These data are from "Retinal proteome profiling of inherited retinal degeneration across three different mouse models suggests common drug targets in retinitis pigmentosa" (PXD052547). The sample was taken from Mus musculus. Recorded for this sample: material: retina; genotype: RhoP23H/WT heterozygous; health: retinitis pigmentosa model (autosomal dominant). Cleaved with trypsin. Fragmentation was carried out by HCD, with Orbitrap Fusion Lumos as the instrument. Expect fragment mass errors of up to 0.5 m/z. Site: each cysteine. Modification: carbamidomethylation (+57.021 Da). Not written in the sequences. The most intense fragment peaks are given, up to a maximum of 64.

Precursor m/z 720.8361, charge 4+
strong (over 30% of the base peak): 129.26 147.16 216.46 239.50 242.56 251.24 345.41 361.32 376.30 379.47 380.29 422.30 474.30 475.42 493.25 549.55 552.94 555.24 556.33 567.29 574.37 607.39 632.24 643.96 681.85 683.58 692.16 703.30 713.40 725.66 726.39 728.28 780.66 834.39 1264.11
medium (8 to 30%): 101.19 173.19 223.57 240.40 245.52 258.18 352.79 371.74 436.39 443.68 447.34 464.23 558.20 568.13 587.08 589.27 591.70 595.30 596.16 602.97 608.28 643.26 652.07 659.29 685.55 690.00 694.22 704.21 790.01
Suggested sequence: IHQIGPGMVQQIQSVCMECQGHGER via the M+1 peak [good]
Modifications: only the fixed ones | Elemental formula: C117H191N39O38S4 | Matched intensity: 26% | Species: Mus musculus | Neutral mass: 2879.315 Da (M+1 peak) | Order not fixed by the main ion series: I1-H2, I4-G5, P6-Q10, V15-E18, G21-H22, G23-R25
Assignments: 251.24 -> b2, 361.32 -> y3, 379.47 -> b3, 422.30 -> y7++, 549.55 -> b5, 555.24 -> y5, 595.30 -> b11++, 607.39 -> y15+++, 643.26 -> b12-H2O++, 652.07 -> b12++, 681.85 -> y11++, 683.58 -> y6, 685.55 -> b7-H2O, 725.66 -> y12++